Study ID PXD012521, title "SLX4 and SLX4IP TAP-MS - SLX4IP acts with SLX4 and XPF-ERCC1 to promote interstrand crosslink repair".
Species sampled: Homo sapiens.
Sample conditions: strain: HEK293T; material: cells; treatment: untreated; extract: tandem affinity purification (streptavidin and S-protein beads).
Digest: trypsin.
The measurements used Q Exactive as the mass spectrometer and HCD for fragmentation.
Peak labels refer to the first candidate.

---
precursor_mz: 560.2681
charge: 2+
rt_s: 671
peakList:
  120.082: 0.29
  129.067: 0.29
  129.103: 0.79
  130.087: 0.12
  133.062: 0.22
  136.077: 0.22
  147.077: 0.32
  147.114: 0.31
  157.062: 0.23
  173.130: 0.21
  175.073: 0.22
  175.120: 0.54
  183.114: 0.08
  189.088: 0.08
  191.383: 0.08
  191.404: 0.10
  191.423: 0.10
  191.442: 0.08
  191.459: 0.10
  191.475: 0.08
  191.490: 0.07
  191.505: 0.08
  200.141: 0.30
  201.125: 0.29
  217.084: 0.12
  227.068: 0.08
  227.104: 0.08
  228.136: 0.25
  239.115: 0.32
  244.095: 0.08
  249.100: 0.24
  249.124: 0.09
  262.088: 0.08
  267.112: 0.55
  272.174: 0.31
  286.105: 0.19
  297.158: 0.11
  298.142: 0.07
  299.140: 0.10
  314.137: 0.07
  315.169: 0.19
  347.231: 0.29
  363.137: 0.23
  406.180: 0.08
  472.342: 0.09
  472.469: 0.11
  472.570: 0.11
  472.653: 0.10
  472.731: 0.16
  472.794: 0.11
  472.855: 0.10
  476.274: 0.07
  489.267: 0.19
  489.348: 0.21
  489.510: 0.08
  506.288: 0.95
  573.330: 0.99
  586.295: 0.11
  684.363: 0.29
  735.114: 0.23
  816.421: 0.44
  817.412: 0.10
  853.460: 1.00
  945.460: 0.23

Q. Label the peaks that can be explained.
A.
573.330 y5+
129.103 y1-H2O+
816.421 y7+
147.077 a2+
147.114 y1+
347.231 y3+
684.363 y6-NH3+
157.062 b2-H2O+
945.460 y8+
175.073 b2+
286.105 b3-H2O+
130.087 y1-NH3+
476.274 y4+
314.137 internal-PES

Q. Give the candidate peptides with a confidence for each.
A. SSEDQPESLK
Assignment confidence: 0.99
Close rivals: none in contention

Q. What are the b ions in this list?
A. b2.

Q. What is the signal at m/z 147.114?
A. The ion y1+ accounts for m/z 147.114: the last residue (K), charge 1+.

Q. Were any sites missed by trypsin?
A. The peptide contains none.

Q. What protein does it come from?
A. Structure-specific endonuclease subunit SLX4 (SLX4, Q8IY92), residues 30 to 39.